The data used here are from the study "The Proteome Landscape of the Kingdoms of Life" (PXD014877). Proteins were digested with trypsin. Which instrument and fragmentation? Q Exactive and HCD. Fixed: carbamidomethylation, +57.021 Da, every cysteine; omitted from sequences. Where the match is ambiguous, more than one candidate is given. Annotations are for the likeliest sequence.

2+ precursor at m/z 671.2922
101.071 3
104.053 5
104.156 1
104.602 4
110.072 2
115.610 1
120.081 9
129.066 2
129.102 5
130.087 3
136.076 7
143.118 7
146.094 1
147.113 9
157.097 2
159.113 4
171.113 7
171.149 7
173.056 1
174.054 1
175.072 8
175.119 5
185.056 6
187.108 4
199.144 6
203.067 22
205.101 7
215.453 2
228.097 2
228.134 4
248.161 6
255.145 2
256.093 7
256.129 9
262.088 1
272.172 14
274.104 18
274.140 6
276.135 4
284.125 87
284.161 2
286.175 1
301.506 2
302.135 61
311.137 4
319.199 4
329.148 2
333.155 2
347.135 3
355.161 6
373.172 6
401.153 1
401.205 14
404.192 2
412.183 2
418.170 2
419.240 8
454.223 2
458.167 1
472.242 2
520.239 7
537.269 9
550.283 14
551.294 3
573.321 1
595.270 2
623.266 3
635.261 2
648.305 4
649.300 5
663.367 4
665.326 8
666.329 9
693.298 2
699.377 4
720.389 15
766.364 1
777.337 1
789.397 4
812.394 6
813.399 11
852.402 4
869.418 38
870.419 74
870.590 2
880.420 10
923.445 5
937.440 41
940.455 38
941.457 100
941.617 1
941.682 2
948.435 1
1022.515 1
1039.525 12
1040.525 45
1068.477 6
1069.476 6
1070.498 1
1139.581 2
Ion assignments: M immonium 104.053, F immonium 120.081, b2 173.056, y1 175.119, y2-NH3 255.145, b3-H2O 256.093, y2 272.172, b3 274.104, y3 419.240, y4 550.283, y5 663.367, y6 720.389, y7 880.420, y8 937.440, y9 1068.477, y9 M+1 1069.476
Best hit: GDTMGCGIMFPR
Reliability: 99%
Close rivals: none found
Chemical formula: C55H88N16O17S3
Precursor mass error: +1.7 ppm
Intensity explained: 18%
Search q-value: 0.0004